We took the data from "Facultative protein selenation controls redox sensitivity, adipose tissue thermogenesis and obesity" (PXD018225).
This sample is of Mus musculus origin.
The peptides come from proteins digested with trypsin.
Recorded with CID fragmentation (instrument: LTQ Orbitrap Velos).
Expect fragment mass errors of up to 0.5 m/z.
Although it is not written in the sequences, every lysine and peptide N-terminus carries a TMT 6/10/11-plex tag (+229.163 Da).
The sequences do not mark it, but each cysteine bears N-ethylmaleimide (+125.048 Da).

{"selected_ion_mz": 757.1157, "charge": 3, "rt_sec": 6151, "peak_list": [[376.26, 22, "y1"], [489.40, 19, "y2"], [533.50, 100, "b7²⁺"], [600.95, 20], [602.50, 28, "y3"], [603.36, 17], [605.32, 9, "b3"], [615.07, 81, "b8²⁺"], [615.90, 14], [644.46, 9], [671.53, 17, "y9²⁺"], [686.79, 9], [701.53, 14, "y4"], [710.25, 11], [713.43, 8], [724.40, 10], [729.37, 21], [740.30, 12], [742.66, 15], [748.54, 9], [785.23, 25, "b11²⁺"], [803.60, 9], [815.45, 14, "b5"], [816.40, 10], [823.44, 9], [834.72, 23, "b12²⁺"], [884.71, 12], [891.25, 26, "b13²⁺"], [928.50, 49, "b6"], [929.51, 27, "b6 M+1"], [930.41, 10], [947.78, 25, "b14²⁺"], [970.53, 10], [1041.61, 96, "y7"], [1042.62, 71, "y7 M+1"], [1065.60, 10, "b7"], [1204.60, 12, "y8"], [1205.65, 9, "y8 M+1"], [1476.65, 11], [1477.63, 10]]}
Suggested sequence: MMLPIIHYPNEVIIK
Estimated confidence: 0.99
Lower-ranked matches: nothing close
Modifications: only the fixed ones; Molecular formula: C101[13C]8H179N21[15N]2O24S2; Mass error: +4.8 ppm; Explained intensity: 74%; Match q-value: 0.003; Species: Mus musculus; Peptide ends: one end was not made by the enzyme